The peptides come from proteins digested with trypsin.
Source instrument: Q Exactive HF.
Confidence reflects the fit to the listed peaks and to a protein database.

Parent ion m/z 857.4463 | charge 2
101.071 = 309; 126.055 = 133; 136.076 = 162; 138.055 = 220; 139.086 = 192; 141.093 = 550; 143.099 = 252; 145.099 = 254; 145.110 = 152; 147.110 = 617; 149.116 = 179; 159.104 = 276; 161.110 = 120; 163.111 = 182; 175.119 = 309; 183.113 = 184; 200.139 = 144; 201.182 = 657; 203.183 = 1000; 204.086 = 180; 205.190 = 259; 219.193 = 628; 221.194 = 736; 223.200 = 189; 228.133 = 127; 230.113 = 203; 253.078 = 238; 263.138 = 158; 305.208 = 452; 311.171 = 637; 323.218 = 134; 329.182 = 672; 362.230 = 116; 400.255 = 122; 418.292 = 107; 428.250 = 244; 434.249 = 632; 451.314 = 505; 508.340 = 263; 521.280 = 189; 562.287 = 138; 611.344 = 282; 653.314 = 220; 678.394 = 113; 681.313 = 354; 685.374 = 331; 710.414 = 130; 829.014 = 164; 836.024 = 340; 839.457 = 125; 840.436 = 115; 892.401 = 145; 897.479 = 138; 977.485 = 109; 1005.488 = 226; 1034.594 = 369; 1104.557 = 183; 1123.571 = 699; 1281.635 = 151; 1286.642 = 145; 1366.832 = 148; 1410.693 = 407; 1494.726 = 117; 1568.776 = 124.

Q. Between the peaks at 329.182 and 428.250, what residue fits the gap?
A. The distance between the peaks is 99.068, which fits the residue mass of valine (V), 99.068.

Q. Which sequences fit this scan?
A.
1. VTQVYPESGNMGK[+304.2054] [firm, 99%]

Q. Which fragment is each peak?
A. 101.071 [imm Q] | 136.076 [imm Y] | 183.113 [b2-18] | 311.171 [b3-18] | 329.182 [b3] | 400.255 [a4] | 428.250 [b4] | 451.314 [y1] | 508.340 [y2] | 562.287 [y8^2] | 897.479 [y6] | 1123.571 [y8] | 1286.642 [y9]